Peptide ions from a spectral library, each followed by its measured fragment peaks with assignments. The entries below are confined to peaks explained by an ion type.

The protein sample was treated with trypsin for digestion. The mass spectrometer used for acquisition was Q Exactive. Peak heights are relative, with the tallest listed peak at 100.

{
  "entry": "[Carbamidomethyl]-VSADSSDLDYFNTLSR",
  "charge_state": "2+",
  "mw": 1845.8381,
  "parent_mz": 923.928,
  "mz": [129.103, 175.119, 203.066, 216.135, 226.119, 244.130, 262.151, 274.104, 297.156, 361.135, 375.236, 430.194, 476.283, 590.328, 719.287, 737.395, 900.458, 1015.485, 1128.572, 1243.597, 1330.625, 1417.661, 1532.688, 1603.731, 1690.747, 1691.755],
  "h": [100, 7, 4, 9, 18, 14, 4, 3, 8, 1, 2, 5, 3, 6, 2, 6, 17, 11, 9, 5, 6, 7, 5, 5, 4, 5],
  "ann": ["a1", "y1", "int(DS)", "a2", "b2-H2O", "b2", "y2", "int(SAD)", "b3-H2O", "int(SADS)", "y3", "b4", "y4", "y5", "b7", "y6", "y7", "y8", "y9", "y10", "y11", "y12", "y13", "y14", "y15", "y15 M+1"]
}
Probability: 85%